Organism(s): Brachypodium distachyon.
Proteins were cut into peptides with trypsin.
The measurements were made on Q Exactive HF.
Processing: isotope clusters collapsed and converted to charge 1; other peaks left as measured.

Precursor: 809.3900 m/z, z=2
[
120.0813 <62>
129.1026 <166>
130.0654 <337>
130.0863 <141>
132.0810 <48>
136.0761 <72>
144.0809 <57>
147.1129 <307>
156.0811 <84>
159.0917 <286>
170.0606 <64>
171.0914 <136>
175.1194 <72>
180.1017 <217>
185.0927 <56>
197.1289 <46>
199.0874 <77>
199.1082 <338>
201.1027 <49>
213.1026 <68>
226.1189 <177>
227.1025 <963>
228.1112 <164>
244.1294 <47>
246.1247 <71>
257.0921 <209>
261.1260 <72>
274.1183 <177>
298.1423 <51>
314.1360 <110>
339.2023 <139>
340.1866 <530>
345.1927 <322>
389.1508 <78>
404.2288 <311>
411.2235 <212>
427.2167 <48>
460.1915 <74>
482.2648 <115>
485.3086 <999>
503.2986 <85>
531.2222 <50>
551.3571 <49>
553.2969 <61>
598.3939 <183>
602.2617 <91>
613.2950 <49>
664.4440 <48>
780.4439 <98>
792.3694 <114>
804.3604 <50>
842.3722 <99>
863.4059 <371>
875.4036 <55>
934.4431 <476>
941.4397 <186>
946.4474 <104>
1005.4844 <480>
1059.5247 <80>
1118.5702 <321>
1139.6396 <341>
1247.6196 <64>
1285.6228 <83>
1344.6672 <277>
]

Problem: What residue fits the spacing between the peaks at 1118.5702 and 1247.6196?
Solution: The difference is 129.0494, which corresponds to glutamate (E), residue mass 129.0426.

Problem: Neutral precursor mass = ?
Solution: Multiplying (m/z − 1.00728) by 2 gives a neutral mass of 1616.765 Da.

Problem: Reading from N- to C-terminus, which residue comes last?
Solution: Alanine (A).

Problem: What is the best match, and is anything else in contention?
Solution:
1. WSPELAAAC[Carbamidomethyl]EVWKA | 0.99

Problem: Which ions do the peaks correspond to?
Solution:
404.2288  y3
503.2986  y4
792.3694  y6
863.4059  y7
934.4431  y8
1005.4844  y9
1118.5702  y10
1247.6196  y11
1344.6672  y12
274.1183  b2
613.2950  b5
246.1247  a2
314.1360  internal-SPE
340.1866  internal-PEL
389.1508  internal-C[Carbamidomethyl]EV
411.2235  internal-PELA
427.2167  internal-SPEL
553.2969  internal-PELAAA
159.0917  imm. W

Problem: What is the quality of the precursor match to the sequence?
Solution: m/z (calc) = 809.3901; error = -0.2 ppm.

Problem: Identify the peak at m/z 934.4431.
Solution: m/z 934.4431 represents y8, namely the last 8 residues (AACEVWKA), charge 1+.